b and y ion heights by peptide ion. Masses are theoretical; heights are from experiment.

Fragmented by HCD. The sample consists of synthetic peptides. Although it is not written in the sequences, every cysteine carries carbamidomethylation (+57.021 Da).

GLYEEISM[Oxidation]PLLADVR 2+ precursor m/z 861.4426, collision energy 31
783.4723 -> 10000 = y7
274.1874 -> 6201 = y2
1017.5397 -> 5200 = y9
1130.6238 -> 1899 = y10
930.5077 -> 1700 = y8
460.2514 -> 1600 = y4
592.2613 -> 1400 = b5
334.1761 -> 1300 = b3
1259.6664 -> 1200 = y11
389.2143 -> 1000 = y3
463.2187 -> 1000 = b4
573.3355 -> 1000 = y5
175.1190 -> 800 = y1
1388.7090 -> 700 = y12
171.1128 -> 400 = b2
705.3454 -> 400 = b6
686.4196 -> 300 = y6
792.3774 -> 300 = b7
939.4128 -> 200 = b8

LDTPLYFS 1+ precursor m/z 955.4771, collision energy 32
626.3184 -> 10000 = y5
427.2187 -> 8301 = b4
330.1660 -> 7402 = b3
540.3028 -> 6299 = b5
229.1183 -> 4600 = b2
703.3661 -> 4099 = b6
416.1816 -> 2900 = y3
253.1183 -> 2800 = y2
727.3661 -> 1700 = y6
850.4345 -> 1100 = b7
529.2657 -> 700 = y4

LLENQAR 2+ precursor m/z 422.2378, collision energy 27
617.3002 -> 10000 = y5
488.2576 -> 2700 = y4
730.3842 -> 2700 = y6
227.1754 -> 2000 = b2
175.1190 -> 1000 = y1
365.6957 -> 600 = y6++
374.2146 -> 400 = y3
246.1561 -> 300 = y2

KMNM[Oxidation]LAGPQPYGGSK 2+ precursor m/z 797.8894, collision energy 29
890.4366 -> 10000 = y9
608.3038 -> 8999 = y6
961.4738 -> 7998 = y10
348.1878 -> 3999 = y4
987.4750 -> 3999 = b9
705.3422 -> 3000 = b6
147.1128 -> 2000 = y1
291.1663 -> 2000 = y3
634.3051 -> 2000 = b5
833.4152 -> 2000 = y8
1074.5579 -> 2000 = y11

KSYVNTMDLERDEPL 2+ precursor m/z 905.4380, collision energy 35
1332.6100 -> 10000 = y11
229.1547 -> 9591 = y2
871.4520 -> 9591 = y7
1117.5194 -> 6078 = y9
1218.5671 -> 5943 = y10
986.4789 -> 5673 = y8
629.3253 -> 4189 = y5
478.2660 -> 3242 = b4
1431.6785 -> 3107 = y12
216.1343 -> 2836 = b2
758.3679 -> 2836 = y6
379.1976 -> 2701 = b3
791.3643 -> 1621 = b13++
726.8430 -> 1216 = b12++
939.4241 -> 1081 = b8
592.3090 -> 946 = b5
824.3971 -> 675 = b7
132.1019 -> 405 = y1
693.3566 -> 405 = b6
1594.7417 -> 405 = y13
1681.7738 -> 405 = y14

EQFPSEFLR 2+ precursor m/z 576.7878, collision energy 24
748.3988 -> 10000 = y6
374.7030 -> 4099 = y6++
895.4672 -> 3899 = y7
258.1085 -> 1899 = b2
448.2372 -> 1700 = y7++
175.1190 -> 900 = y1
405.1768 -> 900 = b3
435.2714 -> 900 = y3
651.3461 -> 900 = y5
288.2030 -> 500 = y2